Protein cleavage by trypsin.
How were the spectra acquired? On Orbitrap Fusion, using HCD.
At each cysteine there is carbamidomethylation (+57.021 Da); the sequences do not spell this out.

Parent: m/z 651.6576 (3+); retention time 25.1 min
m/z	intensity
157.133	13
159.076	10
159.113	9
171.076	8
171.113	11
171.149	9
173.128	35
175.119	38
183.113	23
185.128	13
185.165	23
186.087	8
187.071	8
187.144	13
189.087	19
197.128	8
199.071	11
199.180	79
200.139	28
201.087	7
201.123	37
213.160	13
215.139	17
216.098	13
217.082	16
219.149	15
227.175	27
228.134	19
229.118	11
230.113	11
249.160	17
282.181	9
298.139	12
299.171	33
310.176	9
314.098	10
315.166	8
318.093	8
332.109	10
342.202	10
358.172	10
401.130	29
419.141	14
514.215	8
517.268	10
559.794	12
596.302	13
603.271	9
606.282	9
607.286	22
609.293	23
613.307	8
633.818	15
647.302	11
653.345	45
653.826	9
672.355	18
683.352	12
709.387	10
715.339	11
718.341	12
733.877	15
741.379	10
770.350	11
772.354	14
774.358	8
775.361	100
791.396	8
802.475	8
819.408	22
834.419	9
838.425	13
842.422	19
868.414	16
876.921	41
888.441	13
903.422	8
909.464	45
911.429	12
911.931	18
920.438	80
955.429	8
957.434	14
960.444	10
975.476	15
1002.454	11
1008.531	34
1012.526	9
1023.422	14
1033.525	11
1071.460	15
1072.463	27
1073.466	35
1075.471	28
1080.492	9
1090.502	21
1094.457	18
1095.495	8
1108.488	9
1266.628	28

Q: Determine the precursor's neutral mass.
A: Result 1951.951 Da; calc: (m/z − 1.00728) × 3.

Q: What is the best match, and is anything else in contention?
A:
  ISDGNTVSDFDKEEIKR 99%

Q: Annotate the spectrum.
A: y1 (175.119), y6 (802.475), y10 (1266.628), y10^2 (633.818), y11^2 (683.352), y12^2 (733.877), y14^2 (819.408), y15^2 (876.921), y16^2 (920.438), b2 (201.123), b8 (774.358), y3-17^2 (200.139), y15-17^2 (868.414), y16-18^2 (911.429), y16-17^2 (911.931), b2-18 (183.113), b3-18 (298.139), a2 (173.128), NTV internal (315.166)

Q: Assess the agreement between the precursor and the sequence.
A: The calculated m/z is 651.6568, so the error is +1.2 ppm.

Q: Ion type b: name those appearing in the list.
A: b2 and b8.

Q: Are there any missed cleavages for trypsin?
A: Yes: after K12 and K16 (2 in all).

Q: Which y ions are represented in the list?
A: y1, y6, y10, y11, y12, y14, y15 and y16.